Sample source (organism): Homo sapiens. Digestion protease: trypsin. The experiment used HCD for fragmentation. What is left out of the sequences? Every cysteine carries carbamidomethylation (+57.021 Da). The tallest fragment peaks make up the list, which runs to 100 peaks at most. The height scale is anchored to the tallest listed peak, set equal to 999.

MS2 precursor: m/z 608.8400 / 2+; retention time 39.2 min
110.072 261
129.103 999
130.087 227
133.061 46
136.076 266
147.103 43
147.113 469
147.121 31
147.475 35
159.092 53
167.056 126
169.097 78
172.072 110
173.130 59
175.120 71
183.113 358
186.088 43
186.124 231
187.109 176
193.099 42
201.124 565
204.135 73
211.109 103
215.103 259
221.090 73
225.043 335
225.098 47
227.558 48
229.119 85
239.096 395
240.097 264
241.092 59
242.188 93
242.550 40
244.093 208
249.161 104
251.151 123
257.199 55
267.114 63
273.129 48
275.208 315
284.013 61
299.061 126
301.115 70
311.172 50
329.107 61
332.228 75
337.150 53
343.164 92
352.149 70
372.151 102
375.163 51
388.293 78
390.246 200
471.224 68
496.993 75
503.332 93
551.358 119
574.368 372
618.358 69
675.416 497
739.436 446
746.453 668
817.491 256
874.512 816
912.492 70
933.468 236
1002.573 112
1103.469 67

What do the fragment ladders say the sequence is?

Precursor m/z = 608.8400, charge = 2+, neutral mass = 1215.665 Da.

Starting from water plus a proton (19.018), the y series reads from the C-terminus:
y1 147.113: +128.095 = K
y3 390.246: +243.133 = perhaps D + K, or R + S (order unknown)
y4 503.332: +113.086 = L/I
y5 574.368: +71.036 = A
y6 675.416: +101.048 = T
y7 746.453: +71.037 = A
y8 817.491: +71.038 = A
y9 874.512: +57.021 = G
y10 1002.573: +128.061 = Q
MH+ exceeds the last y ion by 214.10, corresponding to perhaps D + V (order unknown)

b series, N-terminal residue first, counted from a proton (1.007):
b2 215.103: +214.096 = perhaps D + V (order unknown)
b3 343.164: +128.061 = Q
b? 471.224: +128.060 = perhaps Q, or A + G (order unknown)

Reading, N- to C-terminus: <gap 214.096>QGAATAL<gap 243.133>K (unresolved stretches are given as masses). Each L may be isoleucine.

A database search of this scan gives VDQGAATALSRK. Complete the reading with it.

VD weighs 214.095, for the gap of 214.096.
SR weighs 243.133, for the gap of 243.133.
The whole peptide comes to 1215.657 Da, against 1215.665 measured.

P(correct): 0.99
Annotated peaks: 129.103 y1-H2O, 130.087 y1-NH3, 147.113 y1, 187.109 a2, 215.103 b2, 301.115 int DQG, 343.164 b3, 372.151 int DQGA, 390.246 y3, 471.224 b5, 503.332 y4, 574.368 y5, 675.416 y6, 746.453 y7, 817.491 y8, 874.512 y9, 1002.573 y10